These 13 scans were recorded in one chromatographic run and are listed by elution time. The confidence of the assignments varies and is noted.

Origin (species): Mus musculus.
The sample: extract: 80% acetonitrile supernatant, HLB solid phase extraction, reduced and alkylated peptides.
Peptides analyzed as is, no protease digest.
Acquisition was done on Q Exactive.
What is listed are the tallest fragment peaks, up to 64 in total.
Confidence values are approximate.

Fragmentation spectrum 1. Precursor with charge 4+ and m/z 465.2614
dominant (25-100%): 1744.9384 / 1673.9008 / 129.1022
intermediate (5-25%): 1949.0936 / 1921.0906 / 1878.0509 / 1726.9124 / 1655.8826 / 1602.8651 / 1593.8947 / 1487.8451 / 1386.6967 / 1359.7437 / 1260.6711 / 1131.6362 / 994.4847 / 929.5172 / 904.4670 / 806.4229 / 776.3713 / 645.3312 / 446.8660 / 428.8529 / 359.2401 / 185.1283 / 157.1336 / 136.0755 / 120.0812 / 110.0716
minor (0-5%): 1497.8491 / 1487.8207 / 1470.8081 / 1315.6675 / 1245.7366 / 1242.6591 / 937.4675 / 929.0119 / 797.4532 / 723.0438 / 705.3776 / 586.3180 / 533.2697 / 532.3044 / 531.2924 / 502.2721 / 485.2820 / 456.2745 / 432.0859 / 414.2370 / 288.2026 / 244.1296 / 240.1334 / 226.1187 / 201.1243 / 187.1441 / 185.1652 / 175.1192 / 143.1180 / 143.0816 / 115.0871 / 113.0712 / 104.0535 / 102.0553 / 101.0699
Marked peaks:
102.0553  immonium E
104.0535  immonium M
115.0871  AA-28 internal
143.0816  AA internal
157.1336  a2
185.1283  b2
244.1296  DK internal
359.2401  y3
414.2370  ADKV internal
502.2721  y9(2+)
531.2924  y5
645.3312  y6
776.3713  y7
904.4670  y8
929.5172  p(2+)
1131.6362  y10
1242.6591  y11-18
1260.6711  y11
1359.7437  y12
1470.8081  y13-17
1487.8451  y13
1602.8651  y14
1655.8826  y15-18
1673.9008  y15
1726.9124  y16-18
1744.9384  y16
Suggested sequence: IAADKVEKVKMNGDLRA
Chance of being right: 0.99
Neutral mass: 1857.016 Da
Residues the ladder does not order: G13-D14, L15-A17

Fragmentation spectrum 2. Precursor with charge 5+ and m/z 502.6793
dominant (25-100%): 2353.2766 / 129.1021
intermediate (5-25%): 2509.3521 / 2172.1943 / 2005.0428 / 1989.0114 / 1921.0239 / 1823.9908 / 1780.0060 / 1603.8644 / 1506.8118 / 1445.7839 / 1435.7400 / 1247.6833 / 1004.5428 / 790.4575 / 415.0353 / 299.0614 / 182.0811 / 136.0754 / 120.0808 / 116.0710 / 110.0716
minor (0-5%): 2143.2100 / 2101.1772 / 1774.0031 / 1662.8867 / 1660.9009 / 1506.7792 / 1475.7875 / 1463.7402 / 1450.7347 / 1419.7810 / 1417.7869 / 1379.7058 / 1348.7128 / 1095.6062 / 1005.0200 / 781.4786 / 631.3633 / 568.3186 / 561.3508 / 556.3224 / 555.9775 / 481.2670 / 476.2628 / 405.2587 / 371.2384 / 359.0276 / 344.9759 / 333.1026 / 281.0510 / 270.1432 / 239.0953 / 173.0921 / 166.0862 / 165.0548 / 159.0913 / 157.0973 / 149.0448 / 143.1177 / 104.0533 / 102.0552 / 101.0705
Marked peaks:
102.0552  immonium E
129.1021  a2
136.0754  immonium Y
157.0973  b2
182.0811  y1
371.2384  KKN internal
476.2628  b4
790.4575  y7
1095.6062  y19(2+)
1475.7875  y13
1603.8644  y14
1660.9009  y15
1823.9908  y16
1921.0239  y17
2172.1943  y19-18
2353.2766  y20
2509.3521  p
Suggested sequence: GVYRIPYGKKNSENIGKRPVAY
Chance of being right: 0.90
Species: Mus musculus
Neutral mass: 2508.360 Da
Residues the ladder does not order: G1-V2, K10-I15, G16-A21

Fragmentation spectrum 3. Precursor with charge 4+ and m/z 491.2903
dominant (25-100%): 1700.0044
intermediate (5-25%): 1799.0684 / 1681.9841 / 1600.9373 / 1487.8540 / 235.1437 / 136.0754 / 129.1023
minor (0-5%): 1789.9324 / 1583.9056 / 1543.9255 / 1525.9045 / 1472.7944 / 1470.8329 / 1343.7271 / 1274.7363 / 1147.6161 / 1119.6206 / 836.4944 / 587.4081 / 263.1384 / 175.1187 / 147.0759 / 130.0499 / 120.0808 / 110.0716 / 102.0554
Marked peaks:
120.0808  immonium F
136.0754  immonium Y
175.1187  y1
235.1437  a2
263.1384  b2
587.4081  y4
1274.7363  y11
1470.8329  y13-17
1487.8540  y13
1583.9056  y14-17
1600.9373  y14
1681.9841  y15-18
1700.0044  y15
1799.0684  y16
Suggested sequence: YVVLGRPGFSIADKKRR
Chance of being right: 0.90
Species: Mus musculus
Neutral mass: 1961.132 Da
Residues the ladder does not order: G5-R6, P7-D13, K14-R16

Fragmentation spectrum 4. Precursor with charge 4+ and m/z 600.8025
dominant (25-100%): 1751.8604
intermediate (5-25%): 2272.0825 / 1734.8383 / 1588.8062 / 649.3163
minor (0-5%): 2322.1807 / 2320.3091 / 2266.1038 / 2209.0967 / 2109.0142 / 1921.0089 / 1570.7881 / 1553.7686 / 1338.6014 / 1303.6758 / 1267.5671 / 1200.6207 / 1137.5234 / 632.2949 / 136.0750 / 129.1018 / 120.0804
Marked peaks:
136.0750  immonium Y
632.2949  b5-17
649.3163  b5
1734.8383  y13-17
1751.8604  y13
2109.0142  y16
2272.0825  y17
Suggested sequence: KYLEDPRYPRYPRPHYSY
Chance of being right: 0.60
Neutral mass: 2399.181 Da

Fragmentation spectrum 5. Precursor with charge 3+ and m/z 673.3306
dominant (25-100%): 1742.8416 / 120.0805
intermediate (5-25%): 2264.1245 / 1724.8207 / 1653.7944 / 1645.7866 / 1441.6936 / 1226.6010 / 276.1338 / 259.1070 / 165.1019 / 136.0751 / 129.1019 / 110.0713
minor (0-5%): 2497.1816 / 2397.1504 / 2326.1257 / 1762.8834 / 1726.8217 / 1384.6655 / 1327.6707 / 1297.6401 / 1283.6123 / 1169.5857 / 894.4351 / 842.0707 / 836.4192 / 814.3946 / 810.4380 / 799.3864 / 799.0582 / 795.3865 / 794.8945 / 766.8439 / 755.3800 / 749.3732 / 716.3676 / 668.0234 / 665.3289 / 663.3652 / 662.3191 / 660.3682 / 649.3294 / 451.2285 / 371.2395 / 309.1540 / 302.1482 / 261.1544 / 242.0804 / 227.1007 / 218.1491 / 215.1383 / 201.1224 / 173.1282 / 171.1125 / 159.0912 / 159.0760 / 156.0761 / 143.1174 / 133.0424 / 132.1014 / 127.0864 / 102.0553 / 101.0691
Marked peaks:
101.0691  immonium Q
120.0805  immonium F
159.0760  SA internal
201.1224  y2-17
218.1491  y2
259.1070  b2-17
276.1338  b2
302.1482  PGF internal
649.3294  y13(2+)
663.3652  y6
794.8945  y16(2+)
810.4380  y7
814.3946  y17-18(2+)
1169.5857  y11
1226.6010  y12
1297.6401  y13
1384.6655  y14
1441.6936  y15
1645.7866  y17
1724.8207  y18-18
1742.8416  y18
Suggested sequence: FQPGFGSAGGSNTFSRTTKA
Chance of being right: 0.99
Species: Mus musculus
Neutral mass: 2016.970 Da
Residues the ladder does not order: F1-Q2, G10-T13, S15-T18, K19-A20

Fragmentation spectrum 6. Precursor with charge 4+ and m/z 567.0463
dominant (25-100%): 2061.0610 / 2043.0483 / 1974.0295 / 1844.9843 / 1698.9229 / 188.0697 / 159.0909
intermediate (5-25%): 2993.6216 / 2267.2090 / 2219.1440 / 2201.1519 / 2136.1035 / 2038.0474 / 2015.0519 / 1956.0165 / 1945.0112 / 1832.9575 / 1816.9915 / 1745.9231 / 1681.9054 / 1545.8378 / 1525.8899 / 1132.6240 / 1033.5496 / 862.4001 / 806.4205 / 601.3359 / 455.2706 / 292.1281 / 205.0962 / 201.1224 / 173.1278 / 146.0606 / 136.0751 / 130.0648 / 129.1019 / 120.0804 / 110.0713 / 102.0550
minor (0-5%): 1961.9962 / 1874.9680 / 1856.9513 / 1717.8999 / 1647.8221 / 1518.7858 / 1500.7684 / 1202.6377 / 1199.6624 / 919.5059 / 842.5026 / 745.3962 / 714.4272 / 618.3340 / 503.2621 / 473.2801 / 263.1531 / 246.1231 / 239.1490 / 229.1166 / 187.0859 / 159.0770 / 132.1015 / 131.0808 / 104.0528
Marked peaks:
102.0550  immonium E
120.0804  b2-17(2+)
136.0751  immonium Y
159.0909  immonium W
187.0859  y1-18
201.1224  DI-28 internal
205.0962  y1
229.1166  DI internal
239.1490  b2-17
292.1281  y2
455.2706  b4
618.3340  b5
862.4001  b7
1500.7684  y13-18
1518.7858  y13
1545.8378  b13
1647.8221  y14
1745.9231  b15
1816.9915  a16
1844.9843  b16
1956.0165  b17-18
1974.0295  b17
2043.0483  b18-18
2061.0610  b18
Suggested sequence: VRAQYEDIARKSKAEVESW
Chance of being right: 0.99
Species: Mus musculus
Neutral mass: 2264.156 Da
Residues the ladder does not order: V1-Q4, I8-K13, A14-E15

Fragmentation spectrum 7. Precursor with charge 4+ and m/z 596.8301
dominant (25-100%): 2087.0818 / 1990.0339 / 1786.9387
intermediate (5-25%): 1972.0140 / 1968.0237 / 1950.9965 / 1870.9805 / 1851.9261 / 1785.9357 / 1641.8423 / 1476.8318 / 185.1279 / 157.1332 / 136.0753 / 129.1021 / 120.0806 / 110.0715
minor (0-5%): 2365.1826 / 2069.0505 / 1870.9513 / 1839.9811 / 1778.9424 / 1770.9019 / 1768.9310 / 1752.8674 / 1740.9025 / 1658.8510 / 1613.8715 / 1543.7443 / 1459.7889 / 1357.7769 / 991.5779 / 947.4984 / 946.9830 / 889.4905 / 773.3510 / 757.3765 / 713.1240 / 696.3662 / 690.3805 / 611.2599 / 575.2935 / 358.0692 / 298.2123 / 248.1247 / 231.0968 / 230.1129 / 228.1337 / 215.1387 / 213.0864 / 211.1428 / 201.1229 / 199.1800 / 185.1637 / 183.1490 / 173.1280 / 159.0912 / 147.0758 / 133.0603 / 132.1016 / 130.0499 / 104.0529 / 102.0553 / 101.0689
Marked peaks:
102.0553  y1-18
110.0715  immonium H
157.1332  a2
183.1490  LP-28 internal
185.1279  b2
211.1428  LP internal
213.0864  PD internal
228.1337  VQ internal
230.1129  y2-18
231.0968  y2-17
248.1247  y2
298.2123  b3
690.3805  y12(2+)
696.3662  y19(3+)
889.4905  y16(2+)
946.9830  y17(2+)
1459.7889  y13-17
1476.8318  y13
1972.0140  y18-18
1990.0339  y18
2069.0505  y19-18
2087.0818  y19
Suggested sequence: ALLPPDATEPHGQLVRDKVVQT
Chance of being right: 0.90
Species: Mus musculus
Neutral mass: 2383.291 Da
Residues the ladder does not order: A1-L2, A7-E9, H11-V20, Q21-T22

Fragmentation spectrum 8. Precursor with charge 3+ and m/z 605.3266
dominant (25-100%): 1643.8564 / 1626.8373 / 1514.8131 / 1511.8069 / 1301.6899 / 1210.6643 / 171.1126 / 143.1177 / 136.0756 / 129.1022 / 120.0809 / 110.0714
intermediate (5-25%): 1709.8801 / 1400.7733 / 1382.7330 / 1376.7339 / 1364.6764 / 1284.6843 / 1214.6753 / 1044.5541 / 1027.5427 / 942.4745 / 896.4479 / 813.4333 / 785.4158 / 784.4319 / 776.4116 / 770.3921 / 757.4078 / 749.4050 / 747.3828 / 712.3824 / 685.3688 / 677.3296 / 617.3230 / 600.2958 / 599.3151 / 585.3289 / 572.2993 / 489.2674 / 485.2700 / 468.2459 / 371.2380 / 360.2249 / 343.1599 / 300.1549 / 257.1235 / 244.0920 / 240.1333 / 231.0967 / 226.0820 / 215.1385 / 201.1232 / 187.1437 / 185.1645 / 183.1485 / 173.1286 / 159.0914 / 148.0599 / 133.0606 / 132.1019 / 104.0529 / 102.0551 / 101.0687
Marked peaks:
102.0551  immonium E
133.0606  y1
143.1177  a2
171.1126  b2
226.0820  EN-18 internal
244.0920  EN internal
300.1549  b3
343.1599  VEN internal
360.2249  y3
485.2700  QEKV internal
489.2674  y4
572.2993  a6
599.3151  p-18(3+)
600.2958  b6
617.3230  y5
749.4050  y14-17(2+)
770.3921  b8
813.4333  y15-18(2+)
1027.5427  y9-17
1044.5541  y9
1214.6753  y11
1284.6843  y12-17
1301.6899  y12
1400.7733  y13
1514.8131  y14
1626.8373  y15-17
1643.8564  y15
Suggested sequence: AVENVSGIKDAIQEKVN
Chance of being right: 0.99
Neutral mass: 1812.958 Da
Residues the ladder does not order: A1-V2, G7-I8, K9-I12, K15-V16

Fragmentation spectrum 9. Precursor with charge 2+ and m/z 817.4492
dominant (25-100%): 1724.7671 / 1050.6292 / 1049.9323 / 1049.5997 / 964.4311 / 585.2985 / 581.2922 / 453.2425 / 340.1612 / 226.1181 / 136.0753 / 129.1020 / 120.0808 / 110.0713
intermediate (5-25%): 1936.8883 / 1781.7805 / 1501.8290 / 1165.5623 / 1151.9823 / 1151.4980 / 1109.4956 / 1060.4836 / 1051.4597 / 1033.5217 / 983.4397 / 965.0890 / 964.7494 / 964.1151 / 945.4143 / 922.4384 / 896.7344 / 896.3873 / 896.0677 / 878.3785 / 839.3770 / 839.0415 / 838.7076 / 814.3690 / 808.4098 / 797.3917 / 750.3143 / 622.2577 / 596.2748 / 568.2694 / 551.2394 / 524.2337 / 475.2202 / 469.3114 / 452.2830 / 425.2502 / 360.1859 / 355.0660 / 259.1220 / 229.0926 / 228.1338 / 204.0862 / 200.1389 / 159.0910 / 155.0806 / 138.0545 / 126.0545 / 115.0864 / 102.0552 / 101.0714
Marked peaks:
101.0714  immonium Q
102.0552  immonium E
228.1338  y2-18
340.1612  PQN internal
360.1859  y3
452.2830  b4-17
453.2425  PQNL internal
469.3114  b4
568.2694  y5-17
581.2922  PPSEAV internal
585.2985  y5
1049.5997  b10
1501.8290  b14
Suggested sequence: KILNPPSEAVPQNLN
Chance of being right: 0.90
Species: Mus musculus
Neutral mass: 1632.884 Da
Residues the ladder does not order: K1-N4, P5-V10, P11-Q12, N13-L14

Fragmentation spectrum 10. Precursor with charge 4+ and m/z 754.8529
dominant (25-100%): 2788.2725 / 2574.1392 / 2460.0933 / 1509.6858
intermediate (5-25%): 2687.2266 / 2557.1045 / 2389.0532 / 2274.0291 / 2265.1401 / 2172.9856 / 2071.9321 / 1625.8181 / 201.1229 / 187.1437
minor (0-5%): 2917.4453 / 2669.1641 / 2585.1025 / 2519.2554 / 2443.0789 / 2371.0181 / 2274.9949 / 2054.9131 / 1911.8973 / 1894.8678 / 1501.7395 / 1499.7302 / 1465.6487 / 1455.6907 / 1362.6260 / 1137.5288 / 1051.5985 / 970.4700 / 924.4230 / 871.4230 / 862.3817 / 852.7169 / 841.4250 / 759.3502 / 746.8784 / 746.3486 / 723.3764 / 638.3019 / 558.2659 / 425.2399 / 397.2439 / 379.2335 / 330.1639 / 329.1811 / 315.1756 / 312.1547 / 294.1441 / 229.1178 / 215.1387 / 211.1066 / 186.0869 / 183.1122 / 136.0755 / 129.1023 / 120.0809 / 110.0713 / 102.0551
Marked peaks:
102.0551  a1
110.0713  immonium H
186.0869  NA internal
187.1437  TI-28 internal
201.1229  a2
211.1066  b2-18
215.1387  TI internal
229.1178  b2
312.1547  b3-18
329.1811  TIN internal
330.1639  b3
425.2399  b4-18
1051.5985  y7
1137.5288  y17(2+)
1625.8181  y11
1894.8678  y14-17
1911.8973  y14
2054.9131  y15-17
2071.9321  y15
2172.9856  y16
2274.0291  y17
2389.0532  y18
2443.0789  y19-17
2460.0933  y19
2557.1045  y20-17
2574.1392  y20
2687.2266  y21
2788.2725  y22
Suggested sequence: EVTINADTTC(+57.02)GNDWVC(+57.02)EHRWRQIR
Chance of being right: 0.90
Neutral mass: 3015.382 Da
Residues the ladder does not order: E1-V2, G11-D13, W14-E17, H18-R24

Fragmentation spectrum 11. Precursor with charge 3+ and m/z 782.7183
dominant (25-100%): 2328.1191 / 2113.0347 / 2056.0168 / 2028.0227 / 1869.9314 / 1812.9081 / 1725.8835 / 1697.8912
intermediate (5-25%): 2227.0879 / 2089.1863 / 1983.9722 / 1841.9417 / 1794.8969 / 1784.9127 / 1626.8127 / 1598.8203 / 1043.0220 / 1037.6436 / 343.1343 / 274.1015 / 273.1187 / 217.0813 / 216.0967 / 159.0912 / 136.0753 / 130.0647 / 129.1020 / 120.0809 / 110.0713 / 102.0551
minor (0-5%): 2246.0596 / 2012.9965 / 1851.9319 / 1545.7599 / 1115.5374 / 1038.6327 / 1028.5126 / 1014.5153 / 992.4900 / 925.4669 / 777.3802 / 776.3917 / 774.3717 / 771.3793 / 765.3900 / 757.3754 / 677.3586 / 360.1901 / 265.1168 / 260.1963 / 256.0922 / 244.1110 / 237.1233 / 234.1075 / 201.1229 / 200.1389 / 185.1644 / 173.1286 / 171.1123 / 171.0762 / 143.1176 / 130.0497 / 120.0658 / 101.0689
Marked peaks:
102.0551  y1-18
120.0658  y1
143.1176  a2
159.0912  immonium W
171.1123  b2
216.0967  y2-18
217.0813  y2-17
234.1075  y2
273.1187  y3-18
274.1015  y3-17
677.3586  b13(2+)
757.3754  b14(2+)
1028.5126  b19(2+)
1115.5374  y21-17(2+)
1598.8203  a15
1626.8127  b15
1697.8912  a16
1725.8835  b16
1784.9127  a17
1794.8969  b17-18
1812.9081  b17
1841.9417  a18
1851.9319  b18-18
1869.9314  b18
2028.0227  a19
2056.0168  b19
2113.0347  b20
2227.0879  b21
Suggested sequence: VALPRSC(+57.02)PSAGTRC(+57.02)LVSGWGNT
Chance of being right: 0.90
Species: Mus musculus
Neutral mass: 2345.133 Da
Residues the ladder does not order: V1-A2, L3-R13

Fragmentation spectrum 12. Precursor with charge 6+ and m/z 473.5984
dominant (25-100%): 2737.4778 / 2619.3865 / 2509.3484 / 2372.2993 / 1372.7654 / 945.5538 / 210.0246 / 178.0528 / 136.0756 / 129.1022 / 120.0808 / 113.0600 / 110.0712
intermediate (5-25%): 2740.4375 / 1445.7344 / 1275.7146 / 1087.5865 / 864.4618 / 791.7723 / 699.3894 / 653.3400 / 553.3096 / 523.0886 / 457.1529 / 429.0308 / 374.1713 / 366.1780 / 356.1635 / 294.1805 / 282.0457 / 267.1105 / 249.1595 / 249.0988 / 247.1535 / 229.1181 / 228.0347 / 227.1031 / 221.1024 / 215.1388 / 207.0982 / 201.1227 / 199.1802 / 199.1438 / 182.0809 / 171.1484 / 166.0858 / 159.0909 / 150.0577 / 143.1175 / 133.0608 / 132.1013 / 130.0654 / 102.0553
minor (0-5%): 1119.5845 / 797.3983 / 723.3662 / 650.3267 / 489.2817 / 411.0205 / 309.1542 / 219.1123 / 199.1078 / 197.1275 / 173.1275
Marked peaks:
102.0553  immonium E
110.0712  immonium H
120.0808  immonium F
159.0909  immonium W
166.0858  y1
171.1484  a2
199.1438  b2
294.1805  y2
366.1780  VEH internal
374.1713  PEF internal
489.2817  y7(2+)
553.3096  y8(2+)
864.4618  y6
1275.7146  y10
1372.7654  y11
2372.2993  y20
2509.3484  y21
2737.4778  y23
Suggested sequence: VVEHPEFLKAGKEPGLQIWRVEKF
Chance of being right: 0.90
Neutral mass: 2835.547 Da
Residues the ladder does not order: P5-E13, G15-L16, W19-E22

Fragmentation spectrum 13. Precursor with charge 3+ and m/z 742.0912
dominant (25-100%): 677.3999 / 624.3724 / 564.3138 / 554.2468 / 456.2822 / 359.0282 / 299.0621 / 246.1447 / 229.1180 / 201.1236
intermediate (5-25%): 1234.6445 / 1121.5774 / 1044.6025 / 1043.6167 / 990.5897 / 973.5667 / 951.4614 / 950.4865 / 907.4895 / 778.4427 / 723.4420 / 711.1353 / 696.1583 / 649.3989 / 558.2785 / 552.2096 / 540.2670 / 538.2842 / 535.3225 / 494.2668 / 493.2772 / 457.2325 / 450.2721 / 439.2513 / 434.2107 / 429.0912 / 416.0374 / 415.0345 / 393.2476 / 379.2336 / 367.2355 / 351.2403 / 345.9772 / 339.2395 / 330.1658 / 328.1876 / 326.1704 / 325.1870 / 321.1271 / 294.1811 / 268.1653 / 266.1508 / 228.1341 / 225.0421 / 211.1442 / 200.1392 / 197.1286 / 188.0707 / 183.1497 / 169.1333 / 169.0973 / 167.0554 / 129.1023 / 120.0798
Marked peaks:
201.1236  a2
228.1341  y2-18
229.1180  b2
246.1447  y2
266.1508  PAP internal
268.1653  PVA internal
294.1811  PPV internal
325.1870  NLP internal
328.1876  b3
330.1658  VET internal
367.2355  PVAV internal
379.2336  PAPL internal
393.2476  PPVV internal
439.2513  y4-17
450.2721  PPVVG internal
456.2822  y4
457.2325  b4
493.2772  PAPLN internal
535.3225  PVAVPA internal
540.2670  b5-18
558.2785  b5
564.3138  PPVVGN internal
624.3724  y6
723.4420  y7
973.5667  y10-17
990.5897  y10
1121.5774  b11
Suggested sequence: DLVETPPVVGNLPVAVPAPLNL
Chance of being right: 0.90
Species: Mus musculus
Neutral mass: 2223.252 Da
Residues the ladder does not order: D1-L2, P6-N11, P13-A15, P17-A18, P19-L20, N21-L22